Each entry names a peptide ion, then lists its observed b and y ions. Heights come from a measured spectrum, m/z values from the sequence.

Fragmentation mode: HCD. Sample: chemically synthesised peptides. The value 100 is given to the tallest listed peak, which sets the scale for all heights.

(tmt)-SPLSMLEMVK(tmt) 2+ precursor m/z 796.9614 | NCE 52
Mz 317.202 Int 100 b1
Mz 614.371 Int 62 b4
Mz 376.276 Int 51 y1
Mz 527.339 Int 33 b3
Mz 745.412 Int 23 b5
Mz 475.344 Int 18 y2
Mz 606.385 Int 12 y3
Mz 414.255 Int 8 b2
Mz 858.496 Int 8 b6
Mz 987.538 Int 6 b7
Mz 735.427 Int 5 y4
Mz 848.511 Int 2 y5

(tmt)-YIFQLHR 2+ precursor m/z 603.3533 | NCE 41
Mz 175.119 Int 100 y1
Mz 393.234 Int 63 b1
Mz 781.445 Int 58 b4
Mz 506.318 Int 57 b2
Mz 653.386 Int 48 b3
Mz 312.178 Int 16 y2
Mz 700.389 Int 12 y5
Mz 813.473 Int 12 y6
Mz 894.529 Int 11 b5
Mz 425.262 Int 8 y3
Mz 553.320 Int 6 y4
Mz 516.297 Int 2 b6²⁺

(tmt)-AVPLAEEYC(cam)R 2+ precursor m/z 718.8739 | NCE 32
Mz 1037.472 Int 100 y8
Mz 400.276 Int 89 b2
Mz 301.207 Int 79 b1
Mz 939.535 Int 22 b7
Mz 498.213 Int 20 y3
Mz 627.255 Int 18 y4
Mz 1136.541 Int 18 y9
Mz 175.119 Int 17 y1
Mz 810.492 Int 15 b6
Mz 610.413 Int 14 b4
Mz 681.450 Int 14 b5
Mz 827.335 Int 9 y6
Mz 1102.598 Int 6 b8
Mz 1262.629 Int 5 b9
Mz 519.240 Int 4 y8²⁺
Mz 756.298 Int 4 y5
Mz 335.150 Int 3 y2
Mz 497.328 Int 3 b3
Mz 940.419 Int 3 y7

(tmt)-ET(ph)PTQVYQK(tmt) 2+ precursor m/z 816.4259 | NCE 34
Mz 1092.625 Int 100 y7
Mz 667.398 Int 34 y3
Mz 359.213 Int 28 b1
Mz 540.227 Int 28 b2
Mz 376.276 Int 27 y1
Mz 504.334 Int 21 y2
Mz 766.466 Int 16 y4
Mz 894.525 Int 8 y5
Mz 995.572 Int 4 y6
Mz 866.386 Int 2 b5
Mz 965.454 Int 2 b6
Mz 546.816 Int 1 y7²⁺
Mz 1128.518 Int 1 b7

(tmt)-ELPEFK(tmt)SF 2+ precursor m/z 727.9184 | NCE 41
Mz 359.213 Int 100 b1
Mz 983.540 Int 43 y6
Mz 472.297 Int 41 b2
Mz 757.445 Int 19 y4
Mz 610.376 Int 17 y3
Mz 698.392 Int 17 b4
Mz 1096.624 Int 10 y7
Mz 886.487 Int 7 y5
Mz 845.461 Int 6 b5
Mz 569.350 Int 5 b3
Mz 166.086 Int 4 y1
Mz 601.863 Int 3 b6²⁺
Mz 645.379 Int 3 b7²⁺

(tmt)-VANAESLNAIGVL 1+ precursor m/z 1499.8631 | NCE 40
Mz 514.319 Int 100 b3
Mz 329.239 Int 84 b1
Mz 714.398 Int 80 b5
Mz 400.276 Int 63 b2
Mz 801.430 Int 55 b6
Mz 585.356 Int 44 b4
Mz 1028.557 Int 31 b8
Mz 914.514 Int 15 b7
Mz 1099.594 Int 5 b9
Mz 231.170 Int 1 y2

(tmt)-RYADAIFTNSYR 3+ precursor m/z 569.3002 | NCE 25
Mz 368.203 Int 100 b4²⁺
Mz 403.722 Int 19 b5²⁺
Mz 460.264 Int 17 b6²⁺
Mz 175.119 Int 13 y1
Mz 533.798 Int 11 b7²⁺
Mz 539.257 Int 9 y4
Mz 193.639 Int 3 b1²⁺
Mz 425.214 Int 3 y3
Mz 310.690 Int 2 b3²⁺
Mz 338.182 Int 2 y2
Mz 394.190 Int 2 y6²⁺

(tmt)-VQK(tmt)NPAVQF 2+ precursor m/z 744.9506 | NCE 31
Mz 598.382 Int 100 b7²⁺
Mz 548.848 Int 95 b6²⁺
Mz 662.411 Int 73 b8²⁺
Mz 464.803 Int 27 b4²⁺
Mz 928.598 Int 12 b4
Mz 1195.756 Int 10 b7
Mz 513.329 Int 9 b5²⁺
Mz 329.239 Int 8 b1
Mz 1096.688 Int 7 b6
Mz 561.303 Int 6 y5
Mz 294.145 Int 5 y2
Mz 457.297 Int 5 b2
Mz 1160.662 Int 5 y8
Mz 814.555 Int 4 b3
Mz 1032.604 Int 3 y7
Mz 166.086 Int 1 y1
Mz 393.213 Int 1 y3

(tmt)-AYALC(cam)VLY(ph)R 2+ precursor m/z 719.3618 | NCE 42
Mz 175.119 Int 100 y1
Mz 535.308 Int 92 b3
Mz 301.207 Int 88 b1
Mz 648.392 Int 77 b4
Mz 808.422 Int 68 b5
Mz 464.271 Int 61 b2
Mz 907.491 Int 25 b6
Mz 418.149 Int 20 y2
Mz 531.233 Int 18 y3
Mz 974.453 Int 18 y7
Mz 630.301 Int 17 y4
Mz 1137.516 Int 14 y8
Mz 790.332 Int 13 y5
Mz 903.416 Int 11 y6
Mz 1263.605 Int 10 b8
Mz 1020.575 Int 8 b7

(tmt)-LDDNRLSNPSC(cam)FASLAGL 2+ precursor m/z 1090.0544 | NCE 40
Mz 573.308 Int 100 b3
Mz 751.367 Int 75 b11²⁺
Mz 860.420 Int 73 b13²⁺
Mz 824.901 Int 63 b12²⁺
Mz 458.281 Int 56 b2
Mz 903.936 Int 41 b14²⁺
Mz 343.254 Int 28 b1
Mz 671.352 Int 25 b10²⁺
Mz 1157.611 Int 25 b8
Mz 189.123 Int 20 y2
Mz 132.102 Int 15 y1
Mz 627.836 Int 15 b9²⁺
Mz 861.417 Int 14 y16²⁺
Mz 843.452 Int 10 b5
Mz 687.351 Int 9 b4
Mz 1043.568 Int 8 b7
Mz 260.160 Int 6 y3
Mz 960.478 Int 6 b15²⁺
Mz 838.413 Int 5 y8
Mz 1341.696 Int 4 b10

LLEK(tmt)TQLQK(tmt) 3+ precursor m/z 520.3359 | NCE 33
Mz 504.334 Int 100 y2
Mz 617.418 Int 100 y3
Mz 376.276 Int 82 y1
Mz 666.916 Int 48 y7²⁺
Mz 227.175 Int 27 b2
Mz 602.395 Int 21 y6²⁺
Mz 713.476 Int 18 b4
Mz 745.477 Int 15 y4
Mz 471.795 Int 12 b6²⁺
Mz 846.525 Int 12 y5
Mz 723.458 Int 9 y8²⁺
Mz 814.524 Int 6 b5

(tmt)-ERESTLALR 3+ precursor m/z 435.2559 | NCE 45
Mz 175.119 Int 100 y1
Mz 359.240 Int 23 y3
Mz 472.324 Int 20 y4
Mz 416.722 Int 15 b5²⁺
Mz 359.213 Int 13 b1
Mz 288.203 Int 12 y2
Mz 258.161 Int 11 b2²⁺
Mz 473.264 Int 11 b6²⁺
Mz 660.404 Int 10 y6
Mz 789.446 Int 10 y7
Mz 573.372 Int 9 y5
Mz 832.436 Int 7 b5
Mz 322.682 Int 5 b3²⁺
Mz 366.198 Int 5 b4²⁺
Mz 945.520 Int 5 b6
Mz 508.782 Int 2 b7²⁺
Mz 515.314 Int 2 b2
Mz 731.389 Int 2 b4
Mz 644.357 Int 1 b3

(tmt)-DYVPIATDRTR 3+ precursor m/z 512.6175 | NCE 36
Mz 607.329 Int 100 b3
Mz 216.638 Int 78 y3²⁺
Mz 508.260 Int 62 b2
Mz 465.262 Int 45 y8²⁺
Mz 345.197 Int 26 b1
Mz 175.119 Int 22 y1
Mz 596.328 Int 16 y10²⁺
Mz 432.268 Int 12 y3
Mz 276.167 Int 11 y2
Mz 360.193 Int 9 y6²⁺
Mz 719.379 Int 8 y6
Mz 929.516 Int 8 y8
Mz 324.675 Int 6 y5²⁺
Mz 817.466 Int 6 b5
Mz 514.796 Int 5 y9²⁺
Mz 1104.578 Int 5 b8
Mz 274.151 Int 4 y4²⁺
Mz 630.843 Int 4 b9²⁺
Mz 648.342 Int 4 y5
Mz 681.367 Int 4 b10²⁺
Mz 704.382 Int 3 b4
Mz 888.503 Int 3 b6
Mz 547.295 Int 2 y4
Mz 832.464 Int 2 y7
Mz 416.735 Int 1 y7²⁺